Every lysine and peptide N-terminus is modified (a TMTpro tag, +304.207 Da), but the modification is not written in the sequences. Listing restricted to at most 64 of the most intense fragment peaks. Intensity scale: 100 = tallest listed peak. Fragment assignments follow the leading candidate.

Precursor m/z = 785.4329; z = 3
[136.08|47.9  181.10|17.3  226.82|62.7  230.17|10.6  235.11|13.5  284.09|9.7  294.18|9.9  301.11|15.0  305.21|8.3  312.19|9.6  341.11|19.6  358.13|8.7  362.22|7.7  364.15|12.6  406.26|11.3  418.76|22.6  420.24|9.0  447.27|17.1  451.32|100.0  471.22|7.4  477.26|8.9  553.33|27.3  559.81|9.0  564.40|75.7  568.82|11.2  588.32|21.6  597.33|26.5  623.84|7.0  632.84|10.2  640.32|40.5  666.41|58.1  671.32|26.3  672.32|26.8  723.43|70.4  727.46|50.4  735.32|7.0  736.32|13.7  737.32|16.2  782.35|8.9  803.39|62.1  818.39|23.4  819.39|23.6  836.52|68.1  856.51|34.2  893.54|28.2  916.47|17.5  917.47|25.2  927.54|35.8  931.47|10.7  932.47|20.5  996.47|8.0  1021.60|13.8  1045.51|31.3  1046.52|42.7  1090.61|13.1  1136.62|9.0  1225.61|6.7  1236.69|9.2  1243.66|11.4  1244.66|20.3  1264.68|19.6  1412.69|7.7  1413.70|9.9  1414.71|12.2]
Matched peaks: 451.32 -> y1; 564.40 -> y2; 723.43 -> b4; 836.52 -> b5; 666.41 -> b3; 727.46 -> y3; 136.08 -> Imm-Y; 927.54 -> y5; 856.51 -> y4; 893.54 -> b6; 553.33 -> b2; 1264.68 -> b10; 301.11 -> int(GQD); 1021.60 -> b7; 235.11 -> int(AY); 1090.61 -> y6; 364.15 -> int(YAE); 406.26 -> b1; 1236.69 -> a10; 420.24 -> y4-NH3²⁺; 1136.62 -> b8; 358.13 -> int(GQDG); 305.21 -> tag ion
Peptide call: TFIGLGQDGAYAEYLK
Estimated confidence: firm, 99%
Chemical formula: C97[13C]14H170N20[15N]4O31
Mass error: -2.0 ppm
Share of listed intensity explained: 49%
Backbone bonds with an ion: 14 of 15
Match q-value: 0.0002
Protein: Putative alcohol dehydrogenase I (adh, Q6MJG4)
Location: 110-125
Observed mass: 2353.277 Da
Residues the ladder does not order: G9-A10
Further peaks fit a co-eluting peptide: DGYYLEPTILFGQNNM[+15.9949]R/3 at m/z 784.40, with 477.26 -> b2; 640.32 -> b3; 735.32 -> y6; 803.39 -> b4; 916.47 -> b5; 1045.51 -> b6

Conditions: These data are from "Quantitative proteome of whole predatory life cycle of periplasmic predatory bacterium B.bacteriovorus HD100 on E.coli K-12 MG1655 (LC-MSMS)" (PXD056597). This sample is of Bdellovibrio bacteriovorus HD100 origin. Sample details: strain: HD100 and K-12 MG1655; material: cell pellet; genotype: wild type; medium: Ca/HEPES buffer. enzyme=trypsin. Spectra were acquired on Orbitrap Fusion Lumos.